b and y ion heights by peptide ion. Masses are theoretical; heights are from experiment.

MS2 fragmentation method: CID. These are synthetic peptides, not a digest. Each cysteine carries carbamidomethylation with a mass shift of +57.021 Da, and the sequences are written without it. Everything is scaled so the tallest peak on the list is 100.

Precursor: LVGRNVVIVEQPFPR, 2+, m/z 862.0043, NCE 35
270.181(0.23) "b3";272.172(4.74) "y2";419.240(3.74) "y3";426.277(13.73) "b8^2";426.282(13.73) "b4";493.277(3.60) "y8^2";516.293(18.85) "y4";540.325(4.59) "b5";
540.332(4.59) "b10^2";592.345(1.44) "y10^2";604.362(23.80) "b11^2";639.394(8.26) "b6";644.352(79.05) "y5";726.422(4.14) "b13^2";727.417(5.47) "y12^2";738.462(22.91) "b7";
755.928(11.13) "y13^2";773.394(19.23) "y6";805.462(12.03) "y14^2";851.546(17.07) "b8";872.462(24.93) "y7";950.615(23.72) "b9";985.547(35.60) "y8";1079.657(100.00) "b10";
1084.615(38.38) "y9";1183.683(25.61) "y10";1207.716(28.69) "b11";1297.726(24.22) "y11";1304.769(1.80) "b12";1451.837(18.40) "b13";1453.827(1.23) "y12";1510.849(0.39) "y13";
1548.890(16.06) "b14"

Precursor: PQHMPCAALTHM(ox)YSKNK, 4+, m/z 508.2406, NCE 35
147.113(2.30) "y1";182.092(1.59) "b3^2";195.129(1.73) "y3^2";226.119(14.23) "b2";247.613(7.33) "b4^2";261.156(5.73) "y2";262.799(2.22) "y6^3";296.139(6.41) "b5^2";
308.485(0.90) "y7^3";320.177(3.71) "y5^2";342.168(2.53) "y8^3";363.178(45.46) "b3";376.154(44.19) "b6^2";389.251(10.80) "y3";393.694(27.00) "y6^2";403.541(11.46) "y10^3";
411.673(28.10) "b7^2";415.527(47.56) "b11^3";427.220(12.87) "y11^3";447.191(24.58) "b8^2";462.224(19.59) "y7^2";464.539(55.18) "b12^3";494.218(90.62) "b4";512.748(6.52) "y8^2";
512.915(6.52) "y13^3";554.257(9.44) "b10^2";556.595(58.30) "y14^3";569.290(47.56) "y9^2";591.271(10.96) "b5";602.281(19.78) "y15^3";604.808(47.24) "y10^2";622.787(52.64) "b11^2";
628.617(17.00) "b16^3";639.346(50.73) "y5";640.327(100.00) "y11^2";696.305(12.46) "b12^2";720.342(21.83) "y12^2";751.301(12.30) "b6";768.869(38.79) "y13^2";777.836(6.25) "b13^2";
786.381(21.11) "y6";821.352(11.97) "b14^2";822.339(10.84) "b7";834.389(4.09) "y14^2";885.400(8.82) "b15^2";893.376(4.19) "b8";902.918(0.58) "y15^2";923.440(2.00) "y7";
1006.460(2.11) "b9";1279.646(0.38) "y11"

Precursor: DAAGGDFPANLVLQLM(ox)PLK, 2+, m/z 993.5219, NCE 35
357.250(19.92) "y3";372.151(3.42) "b5";487.178(10.09) "b6";504.285(13.27) "y4";617.369(11.09) "y5";628.376(4.64) "y11^2";634.247(24.50) "b7";731.299(18.42) "b8";
745.428(20.76) "y6";750.436(13.60) "y13^2";802.337(8.12) "b9";836.461(8.35) "y15^2";858.512(61.52) "y7";864.971(18.32) "y16^2";900.490(29.27) "y17^2";916.380(3.71) "b10";
957.580(45.53) "y8";1029.464(25.15) "b11";1070.664(5.33) "y9";1128.532(23.63) "b12";1184.707(8.61) "y10";1241.616(17.10) "b13";1255.744(18.03) "y11";1352.797(100.00) "y12";
1369.675(12.29) "b14";1482.759(19.25) "b15";1499.865(19.82) "y13";1614.892(2.87) "y14";1629.794(29.49) "b16";1671.914(1.40) "y15";1726.847(2.40) "b17";1728.935(1.51) "y16";
1799.972(0.97) "y17";1839.931(6.48) "b18"

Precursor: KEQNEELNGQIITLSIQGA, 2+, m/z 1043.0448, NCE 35
386.203(3.32) "b3";388.219(4.75) "y4";475.251(15.78) "y5";500.246(4.62) "b4";588.335(8.17) "y6";629.289(7.33) "b5";642.315(3.88) "b11^2";689.383(30.98) "y7";
698.857(9.27) "b12^2";749.381(8.07) "b13^2";758.332(13.99) "b6";802.467(22.01) "y8";805.923(9.20) "b14^2";849.439(12.94) "b15^2";871.416(24.91) "b7";905.981(30.59) "b16^2";
915.551(19.41) "y9";970.010(42.48) "b17^2";985.458(30.27) "b8";998.521(80.37) "b18^2";1043.609(0.49) "y10";1100.631(11.77) "y11";1170.539(32.32) "b10";1214.674(15.09) "y12";
1283.623(55.86) "b11";1327.758(11.07) "y13";1396.707(100.00) "b12";1456.801(4.47) "y14";1497.754(21.90) "b13";1585.843(3.02) "y15";1610.838(73.68) "b14";1697.870(12.88) "b15";
1699.886(1.34) "y16";1810.954(23.55) "b16";1827.945(2.34) "y17";1956.987(1.57) "y18"